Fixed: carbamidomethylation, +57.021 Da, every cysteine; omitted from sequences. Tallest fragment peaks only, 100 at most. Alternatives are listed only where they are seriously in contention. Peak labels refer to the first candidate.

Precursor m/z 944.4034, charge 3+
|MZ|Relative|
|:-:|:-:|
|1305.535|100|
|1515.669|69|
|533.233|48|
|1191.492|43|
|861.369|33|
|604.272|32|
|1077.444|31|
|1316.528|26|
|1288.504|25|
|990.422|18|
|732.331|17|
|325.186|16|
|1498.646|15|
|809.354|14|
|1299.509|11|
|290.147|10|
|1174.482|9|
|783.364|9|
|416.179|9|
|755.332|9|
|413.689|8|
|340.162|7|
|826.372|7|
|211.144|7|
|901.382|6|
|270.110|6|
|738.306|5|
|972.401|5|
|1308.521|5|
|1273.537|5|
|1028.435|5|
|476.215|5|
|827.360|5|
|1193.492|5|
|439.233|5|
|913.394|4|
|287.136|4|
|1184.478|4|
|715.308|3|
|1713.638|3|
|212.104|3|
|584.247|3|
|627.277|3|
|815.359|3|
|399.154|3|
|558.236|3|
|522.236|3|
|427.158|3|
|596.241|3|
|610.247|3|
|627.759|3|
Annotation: 290.147 [y2 +DR], 476.215 [y4 +GE], 533.233 [y5 +G], 604.272 [y6 +A], 732.331 [y7 +Q], 861.369 [y8 +E], 990.422 [y9 +E], 1077.444 [y10 +S], 1191.492 [y11 +N], 596.241 [y11++], 1305.535 [y12 +N], 1515.669 [y14 +PI], 815.359 [y15++ +N], 287.136 [b2 +(+43.01)-KD], 416.179 [b3 +E], 627.277 [b5 +PN], 755.332 [b6 +Q], 826.372 [b7 +A], 413.689 [b7++], 913.394 [b8 +S], 1028.435 [b9 +D], 558.236 [b10++ +S], 1316.528 [b12 +SN], 715.308 [y7-NH3], 972.401 [y9-H2O], 1288.504 [y12-NH3], 1498.646 [y14-NH3], 270.110 [b2-NH3], 399.154 [b3-NH3], 610.247 [b5-NH3], 738.306 [b6-NH3], 809.354 [b7-NH3], 1184.478 [b11-H2O], 1299.509 [b12-NH3], 211.144 [PI internal], 212.104 [PN internal], 325.186 [NPI internal], 340.162 [PNQ internal], 439.233 [NPIN internal]
ID: (+43.01)-KDEPNQASDSSNPINNSEEQAGGEDR
Confidence: good, 85%
Alternative assignments: none of these, speculative, 15%
Molecular formula: C109H171N37O52
Monoisotopic mass: 2830.1874 Da
Backbone bonds with an ion: 20 of 25
Protein's organism: Enterobacter cloacae
Order not fixed by the main ion series: K1-D2, P4-N5, P13-I14, G23-E24, D25-R26

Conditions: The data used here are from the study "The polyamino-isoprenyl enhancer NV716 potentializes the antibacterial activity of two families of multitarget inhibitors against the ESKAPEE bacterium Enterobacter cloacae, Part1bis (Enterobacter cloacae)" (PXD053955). In terms of species, the sample is from Enterobacter cloacae. Recorded for this sample: strain: ATCC 23355; material: cell lysate; extract: streptavidin enrichment of click-labelled proteins. Proteolytic enzyme: trypsin. Recorded on Q Exactive Plus. Note that fragments of known charge are reported as if singly charged.